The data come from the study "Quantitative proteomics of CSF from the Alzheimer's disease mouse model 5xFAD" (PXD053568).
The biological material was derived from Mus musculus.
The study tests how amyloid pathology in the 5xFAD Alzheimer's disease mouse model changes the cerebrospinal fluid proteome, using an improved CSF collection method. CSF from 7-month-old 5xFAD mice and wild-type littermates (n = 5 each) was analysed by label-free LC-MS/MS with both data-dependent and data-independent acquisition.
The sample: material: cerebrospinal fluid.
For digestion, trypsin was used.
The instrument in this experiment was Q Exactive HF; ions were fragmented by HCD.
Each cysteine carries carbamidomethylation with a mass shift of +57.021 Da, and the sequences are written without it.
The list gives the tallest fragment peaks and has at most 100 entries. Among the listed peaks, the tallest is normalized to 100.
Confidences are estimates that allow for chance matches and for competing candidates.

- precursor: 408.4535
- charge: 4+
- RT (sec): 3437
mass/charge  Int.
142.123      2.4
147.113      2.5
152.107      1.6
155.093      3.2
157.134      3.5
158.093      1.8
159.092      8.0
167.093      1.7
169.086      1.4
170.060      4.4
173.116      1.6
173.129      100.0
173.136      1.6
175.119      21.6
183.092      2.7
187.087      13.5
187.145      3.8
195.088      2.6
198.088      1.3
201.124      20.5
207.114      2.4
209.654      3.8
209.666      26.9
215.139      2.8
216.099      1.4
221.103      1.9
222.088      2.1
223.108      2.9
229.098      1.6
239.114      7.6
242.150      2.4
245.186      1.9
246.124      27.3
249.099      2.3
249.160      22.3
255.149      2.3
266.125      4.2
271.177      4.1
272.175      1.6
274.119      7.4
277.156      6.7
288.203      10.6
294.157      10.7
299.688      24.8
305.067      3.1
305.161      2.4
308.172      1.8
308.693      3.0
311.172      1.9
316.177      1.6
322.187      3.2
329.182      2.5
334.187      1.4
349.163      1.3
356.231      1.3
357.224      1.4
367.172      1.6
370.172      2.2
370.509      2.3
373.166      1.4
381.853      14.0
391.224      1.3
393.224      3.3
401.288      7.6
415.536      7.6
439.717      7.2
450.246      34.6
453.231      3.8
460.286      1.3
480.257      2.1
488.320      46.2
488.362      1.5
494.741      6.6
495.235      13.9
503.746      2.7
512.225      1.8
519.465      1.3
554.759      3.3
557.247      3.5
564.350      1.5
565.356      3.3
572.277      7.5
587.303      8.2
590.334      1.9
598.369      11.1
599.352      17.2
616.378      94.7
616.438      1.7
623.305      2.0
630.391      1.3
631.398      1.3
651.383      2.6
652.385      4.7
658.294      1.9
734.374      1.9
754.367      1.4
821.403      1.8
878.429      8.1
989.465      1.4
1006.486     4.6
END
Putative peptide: SWLTHQGSFHGAFR, probability 99%
Elemental formula: C75H103N23O19; Calculated mass: 1629.7801 Da; Error: +3.0 ppm; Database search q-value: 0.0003; Organism: Mus musculus; Measured neutral mass: 1629.785 Da; Cleavage: one end was not made by the enzyme; Residues the ladder does not order: S1-W2
Annotated peaks: 175.119: y1 +R | 322.187: y2 +F | 393.224: y3 +A | 450.246: y4 +G | 587.303: y5 +H | 294.157: y5++ | 734.374: y6 +F | 821.403: y7 +S | 878.429: y8 +G | 439.717: y8++ | 1006.486: y9 +Q | 503.746: y9++ | 572.277: y10++ +H | 381.853: y10+++ | 415.536: y11+++ +T | 453.231: y12+++ +L | 274.119: b2 +SW | 158.093: y1-NH3 | 305.161: y2-NH3 | 989.465: y9-NH3 | 494.741: y9-H2O++ | 495.235: y9-NH3++ | 246.124: a2 | 266.125: int(HGA) | 349.163: int(THQ-H2O) | 367.172: int(THQ) | 480.257: int(LTHQ) | 159.092: imm W